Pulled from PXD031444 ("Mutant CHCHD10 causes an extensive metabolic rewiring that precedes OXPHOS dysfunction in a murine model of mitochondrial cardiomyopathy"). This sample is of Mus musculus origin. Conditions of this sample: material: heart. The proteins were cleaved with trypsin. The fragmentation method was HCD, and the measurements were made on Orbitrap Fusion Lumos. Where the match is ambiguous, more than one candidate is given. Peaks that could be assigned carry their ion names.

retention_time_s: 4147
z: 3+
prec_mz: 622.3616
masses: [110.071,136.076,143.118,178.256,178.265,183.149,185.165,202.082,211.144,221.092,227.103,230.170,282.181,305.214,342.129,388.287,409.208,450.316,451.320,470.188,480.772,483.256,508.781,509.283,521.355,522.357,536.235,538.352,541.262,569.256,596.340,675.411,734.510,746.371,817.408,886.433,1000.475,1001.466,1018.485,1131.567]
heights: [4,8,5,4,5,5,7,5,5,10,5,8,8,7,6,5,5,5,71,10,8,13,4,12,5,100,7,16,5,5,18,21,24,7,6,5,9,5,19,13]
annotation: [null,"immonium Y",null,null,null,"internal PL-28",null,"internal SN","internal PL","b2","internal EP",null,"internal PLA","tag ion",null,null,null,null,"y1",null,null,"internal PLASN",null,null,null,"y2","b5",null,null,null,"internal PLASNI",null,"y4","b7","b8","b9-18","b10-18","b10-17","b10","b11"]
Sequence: YGVSEPLASNIIVAK[TMTpro]
Confidence: 99%
Chemical formula: C79[13C]7H142N18[15N]2O25 | Bonds covered: 8 of 14 | From protein: Titin (Ttn, A2ASS6) | Measured neutral mass: 1864.063 Da | Residues whose order the peaks leave open: Y1-G2, V3-E5, P6-L7, S9-N10, I12-V13